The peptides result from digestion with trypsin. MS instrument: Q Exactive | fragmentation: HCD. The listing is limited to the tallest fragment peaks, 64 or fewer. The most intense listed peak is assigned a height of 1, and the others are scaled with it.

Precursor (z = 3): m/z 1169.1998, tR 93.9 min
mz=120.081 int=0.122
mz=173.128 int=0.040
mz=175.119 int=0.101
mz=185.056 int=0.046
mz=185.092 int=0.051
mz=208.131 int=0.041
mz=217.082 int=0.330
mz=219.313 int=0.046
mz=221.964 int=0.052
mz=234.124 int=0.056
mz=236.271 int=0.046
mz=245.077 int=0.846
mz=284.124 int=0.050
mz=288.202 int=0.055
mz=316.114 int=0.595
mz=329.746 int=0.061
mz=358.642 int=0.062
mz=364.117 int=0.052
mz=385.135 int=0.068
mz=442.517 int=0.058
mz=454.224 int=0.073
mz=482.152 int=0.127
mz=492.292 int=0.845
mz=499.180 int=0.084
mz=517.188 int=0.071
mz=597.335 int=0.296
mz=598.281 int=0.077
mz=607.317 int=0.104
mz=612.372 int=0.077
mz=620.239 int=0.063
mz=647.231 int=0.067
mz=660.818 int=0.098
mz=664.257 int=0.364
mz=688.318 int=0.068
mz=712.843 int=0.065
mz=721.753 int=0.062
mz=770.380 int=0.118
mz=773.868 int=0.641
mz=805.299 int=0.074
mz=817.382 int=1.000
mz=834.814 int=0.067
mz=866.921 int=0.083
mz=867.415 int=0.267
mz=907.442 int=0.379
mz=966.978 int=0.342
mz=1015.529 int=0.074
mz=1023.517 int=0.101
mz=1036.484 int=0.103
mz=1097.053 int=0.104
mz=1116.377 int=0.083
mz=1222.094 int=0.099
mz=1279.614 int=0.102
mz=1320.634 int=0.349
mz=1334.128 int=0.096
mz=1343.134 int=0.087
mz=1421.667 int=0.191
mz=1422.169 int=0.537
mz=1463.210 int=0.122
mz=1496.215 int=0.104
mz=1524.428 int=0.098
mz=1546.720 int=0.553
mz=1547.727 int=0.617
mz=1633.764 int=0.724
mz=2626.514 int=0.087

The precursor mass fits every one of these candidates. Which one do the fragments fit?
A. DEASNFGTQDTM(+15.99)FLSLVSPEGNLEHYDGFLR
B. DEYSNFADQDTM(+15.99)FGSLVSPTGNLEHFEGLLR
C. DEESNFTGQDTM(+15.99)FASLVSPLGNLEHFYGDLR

A fits best.

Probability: 99%
Identified fragments:
y1 175.119
y2 288.202
y4 492.292
y5 607.317
y6 770.380
y7 907.442
y7^2+ 454.224
y8 1036.484
y11 1320.634
y11^2+ 660.818
y13 1546.720
y13^2+ 773.868
y14 1633.764
y14^2+ 817.382
y15^2+ 866.921
y17^2+ 966.978
y18^2+ 1023.517
y19^2+ 1097.053
y25^2+ 1421.667
b2 245.077
b3 316.114
b5 517.188
b6 664.257
y23-17^2+ 1334.128
b4-18 385.135
b5-18 499.180
b6-17 647.231
b8-17 805.299
a2 217.082
int(SP) 185.092
int(PEG) 284.124
int(DTM(+15.99)) 364.117
imm F 120.081
y25^2+ M+1 1422.169
y13 M+1 1547.727